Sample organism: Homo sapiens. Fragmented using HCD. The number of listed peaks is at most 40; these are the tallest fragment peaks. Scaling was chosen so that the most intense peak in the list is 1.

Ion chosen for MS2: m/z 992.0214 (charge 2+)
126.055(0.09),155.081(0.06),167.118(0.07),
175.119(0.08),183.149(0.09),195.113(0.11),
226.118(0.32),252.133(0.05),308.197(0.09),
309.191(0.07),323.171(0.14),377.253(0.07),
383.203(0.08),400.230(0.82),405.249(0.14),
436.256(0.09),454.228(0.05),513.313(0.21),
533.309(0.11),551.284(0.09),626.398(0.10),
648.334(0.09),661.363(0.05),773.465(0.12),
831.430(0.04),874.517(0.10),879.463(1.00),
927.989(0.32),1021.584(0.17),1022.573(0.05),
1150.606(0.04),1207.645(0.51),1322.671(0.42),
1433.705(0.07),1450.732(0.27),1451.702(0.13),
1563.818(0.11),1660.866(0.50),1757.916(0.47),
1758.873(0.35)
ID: AGPPPIQDGEFTFLLPAGR
Certainty: very strong
Not ruled out: nothing close
Modifications: none
Formula: C92H139N23O26
Calculated monoisotopic mass: 1982.0262 Da
Precursor error: +1.1 ppm
Matched intensity: 88%
Bond coverage: 14 of 18
Organism: Homo sapiens
Precursor neutral mass: 1982.028 Da
Stretches of unproven order: A1-G2, G9-E10, P16-G18
Marked peaks:
- 155.081: int. GP
- 167.118: int. PP-CO
- 175.119: y1
- 195.113: int. PP
- 226.118: b3
- 252.133: int. GPP
- 308.197: int. PPI
- 323.171: b4
- 383.203: y4-NH3
- 400.230: y4
- 405.249: int. PPPI
- 436.256: int. PPIQ
- 454.228: int. PIQD
- 513.313: y5
- 533.309: b6
- 551.284: int. PPIQD
- 626.398: y6
- 648.334: int. PPPIQD
- 661.363: b7
- 773.465: y7
- 874.517: y8
- 879.463: y16++
- 927.989: y17++
- 1021.584: y9
- 1207.645: y11
- 1322.671: y12
- 1433.705: y13-NH3
- 1450.732: y13
- 1563.818: y14
- 1660.866: y15
- 1757.916: y16